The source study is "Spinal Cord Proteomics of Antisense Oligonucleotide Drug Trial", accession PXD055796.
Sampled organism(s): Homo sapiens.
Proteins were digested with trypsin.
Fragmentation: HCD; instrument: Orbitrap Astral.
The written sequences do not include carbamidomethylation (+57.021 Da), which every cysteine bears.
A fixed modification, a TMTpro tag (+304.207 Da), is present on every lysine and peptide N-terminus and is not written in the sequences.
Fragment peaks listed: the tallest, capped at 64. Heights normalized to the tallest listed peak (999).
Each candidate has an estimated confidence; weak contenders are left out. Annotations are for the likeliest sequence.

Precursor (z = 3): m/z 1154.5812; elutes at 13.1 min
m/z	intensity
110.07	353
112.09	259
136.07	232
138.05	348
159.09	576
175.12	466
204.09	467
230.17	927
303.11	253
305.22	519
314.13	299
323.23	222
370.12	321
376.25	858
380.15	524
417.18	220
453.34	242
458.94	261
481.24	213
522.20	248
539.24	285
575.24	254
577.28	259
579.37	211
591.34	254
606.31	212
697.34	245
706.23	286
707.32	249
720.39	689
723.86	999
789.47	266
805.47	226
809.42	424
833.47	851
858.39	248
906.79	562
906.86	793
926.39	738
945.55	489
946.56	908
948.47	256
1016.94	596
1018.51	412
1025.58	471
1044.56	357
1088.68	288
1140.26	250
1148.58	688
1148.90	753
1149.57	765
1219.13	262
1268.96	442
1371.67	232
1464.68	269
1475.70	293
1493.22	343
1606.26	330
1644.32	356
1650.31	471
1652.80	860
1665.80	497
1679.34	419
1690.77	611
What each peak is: 175.12 y1 +R, 577.28 y4 +WSE, 926.39 y7 +AYD, 1371.67 y19^2, 1493.22 y21^2 +NE, 376.25 b1 +A, 591.34 b3 +TN, 720.39 b4 +E, 833.47 b5 +L, 946.56 b6 +I, 1025.58 b12^2, 1219.13 b15^2 +EEE, 1644.32 b22^2, 1148.58 precursor-H2O^3, 1148.90 precursor-NH3^3, 112.09 immonium R-NH3, 136.07 immonium Y, 159.09 immonium W, 305.22 cleaved tag
Assignment: ATNELIWLNEKEEEEVAYDWSER
Conf.: 0.99
Other contenders: n/a
Modifications: only the fixed ones; Monoisotopic mass: 3460.7284 Da; Precursor mass error: -1.9 ppm; Matched intensity: 35%; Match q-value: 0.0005; From protein: Dystonin (DST, Q03001); Precursor neutral mass: 3460.722 Da